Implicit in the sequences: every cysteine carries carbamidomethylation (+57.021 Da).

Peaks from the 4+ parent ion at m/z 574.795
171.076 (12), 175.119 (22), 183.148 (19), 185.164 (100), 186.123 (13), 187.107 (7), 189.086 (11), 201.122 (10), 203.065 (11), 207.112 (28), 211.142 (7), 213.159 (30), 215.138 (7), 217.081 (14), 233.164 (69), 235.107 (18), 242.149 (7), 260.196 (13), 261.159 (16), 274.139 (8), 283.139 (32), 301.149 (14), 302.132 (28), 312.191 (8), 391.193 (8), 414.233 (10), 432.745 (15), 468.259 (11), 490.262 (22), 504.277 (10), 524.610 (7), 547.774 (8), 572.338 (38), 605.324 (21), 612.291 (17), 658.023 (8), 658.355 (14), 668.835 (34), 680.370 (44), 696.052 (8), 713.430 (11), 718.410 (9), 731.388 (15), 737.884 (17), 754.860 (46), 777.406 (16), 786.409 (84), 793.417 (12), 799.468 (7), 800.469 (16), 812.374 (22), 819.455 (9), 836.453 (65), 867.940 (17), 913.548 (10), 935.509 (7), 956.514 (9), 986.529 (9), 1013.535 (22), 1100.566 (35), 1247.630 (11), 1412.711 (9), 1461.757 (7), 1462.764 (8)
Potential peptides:
* FLSDVYPDGFK(me)GHTLTLSER	highly likely, 85%
Formula: C105H158N26O32; Explained intensity: 33%; Protein match: Propionyl-CoA carboxylase alpha chain, mitochondrial (Pcca, Q91ZA3); Location: 499-518; Residues the ladder does not order: F1-L2, S3-V5, G9-K11, S18-E19
Marked peaks: 786.41 = y14^2, 233.16 = a2, 680.37 = y12^2, 302.13 = int SDV, 1013.54 = y9, 175.12 = y1, 605.32 = y5, 737.88 = y13^2, 867.94 = y15^2, 777.41 = y14-18^2, 261.16 = b2, 504.28 = y4, 819.46 = y7, 718.41 = y6, 956.51 = y8, 391.19 = y3, 524.61 = y14^3

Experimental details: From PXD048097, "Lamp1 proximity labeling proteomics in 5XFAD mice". The sample analysed here came from Mus musculus. Digestion protease: trypsin. Mass spectrometer Q Exactive, fragmentation HCD.